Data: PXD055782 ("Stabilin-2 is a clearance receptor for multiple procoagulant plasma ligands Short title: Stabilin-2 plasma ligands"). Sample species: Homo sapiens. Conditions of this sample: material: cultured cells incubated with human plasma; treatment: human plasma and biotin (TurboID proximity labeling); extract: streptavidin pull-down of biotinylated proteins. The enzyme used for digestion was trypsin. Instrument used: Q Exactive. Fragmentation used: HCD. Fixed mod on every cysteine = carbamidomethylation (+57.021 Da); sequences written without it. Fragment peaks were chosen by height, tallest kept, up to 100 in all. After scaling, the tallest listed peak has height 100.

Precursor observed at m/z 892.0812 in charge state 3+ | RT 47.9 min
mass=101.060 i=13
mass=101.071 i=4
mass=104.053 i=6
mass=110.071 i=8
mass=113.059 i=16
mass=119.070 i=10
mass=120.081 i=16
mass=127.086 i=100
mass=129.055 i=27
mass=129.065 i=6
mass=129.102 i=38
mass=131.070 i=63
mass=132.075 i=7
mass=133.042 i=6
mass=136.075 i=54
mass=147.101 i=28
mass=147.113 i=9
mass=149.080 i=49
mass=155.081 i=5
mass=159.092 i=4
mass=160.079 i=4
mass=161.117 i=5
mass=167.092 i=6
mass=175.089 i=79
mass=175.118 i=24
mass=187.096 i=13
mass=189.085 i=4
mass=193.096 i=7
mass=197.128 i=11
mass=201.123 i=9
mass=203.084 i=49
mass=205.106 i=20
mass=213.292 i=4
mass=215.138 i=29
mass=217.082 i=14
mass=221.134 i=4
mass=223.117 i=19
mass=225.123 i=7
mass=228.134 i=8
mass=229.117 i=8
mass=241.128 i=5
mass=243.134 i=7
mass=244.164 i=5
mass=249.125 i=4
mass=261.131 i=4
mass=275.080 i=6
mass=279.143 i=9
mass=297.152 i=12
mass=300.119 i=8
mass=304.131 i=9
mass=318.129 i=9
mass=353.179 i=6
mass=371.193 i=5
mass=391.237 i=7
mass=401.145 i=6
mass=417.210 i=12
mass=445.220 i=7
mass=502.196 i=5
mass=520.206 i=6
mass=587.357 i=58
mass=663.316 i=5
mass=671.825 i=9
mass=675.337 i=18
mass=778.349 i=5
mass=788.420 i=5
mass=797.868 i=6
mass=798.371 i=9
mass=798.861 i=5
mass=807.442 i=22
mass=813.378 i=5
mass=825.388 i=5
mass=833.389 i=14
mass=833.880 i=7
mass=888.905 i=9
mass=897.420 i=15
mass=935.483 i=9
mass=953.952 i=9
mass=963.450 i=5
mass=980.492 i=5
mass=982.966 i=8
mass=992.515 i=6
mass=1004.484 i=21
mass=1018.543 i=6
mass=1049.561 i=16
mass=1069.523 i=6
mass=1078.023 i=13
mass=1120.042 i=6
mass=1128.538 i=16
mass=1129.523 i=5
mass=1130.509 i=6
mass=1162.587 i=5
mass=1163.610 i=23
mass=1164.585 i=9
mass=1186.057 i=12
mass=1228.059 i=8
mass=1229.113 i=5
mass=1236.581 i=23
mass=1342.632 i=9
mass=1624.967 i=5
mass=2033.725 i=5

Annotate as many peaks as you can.
- y(1) +R, 175.118
- y(9), 980.492
- y(12) +QFS, 1342.632
- y(12)^2, 671.825
- y(14)^2 +HD, 797.868
- y(15)^2 +A, 833.389
- y(16)^2 +Q, 897.420
- y(17)^2 +L, 953.952
- y(18)^2 +T, 1004.484
- y(19)^2 +F, 1078.023
- y(20)^2 +T, 1128.538
- y(21)^2 +D, 1186.057
- y(22)^2 +T, 1236.581
- b(2) +AM, 203.084
- b(3) +T, 304.131
- b(5) +DT, 520.206
- y(9)-17, 963.450
- y(12)-17^2, 663.316
- y(16)-17^2, 888.905
- y(20)-17^2, 1120.042
- y(22)-17^2, 1228.059
- b(4)-18, 401.145
- b(5)-18, 502.196
- a(2), 175.089
- internal TDT-18, 300.119
- internal TDT, 318.129
- immonium Q, 101.071
- immonium M, 104.053
- immonium H, 110.071
- immonium F, 120.081
- y(14)^2 iso1, 798.371

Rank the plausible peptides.
1. AMTDTFTLQAHDQFSPFSSSSGRR 99%

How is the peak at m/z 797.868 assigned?
Ion y(14)^2 is the peak at m/z 797.868: the last 14 residues (HDQFSPFSSSSGRR), charge 2+.

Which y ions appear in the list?
y1, y9, y12, y14, y15, y16, y17, y18, y19, y20, y21 and y22.

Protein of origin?
Methylcrotonoyl-CoA carboxylase subunit alpha, mitochondrial (MCCC1, Q96RQ3), residues 521 to 544.

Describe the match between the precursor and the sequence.
The computed m/z is 892.0820; the error is therefore -0.9 ppm.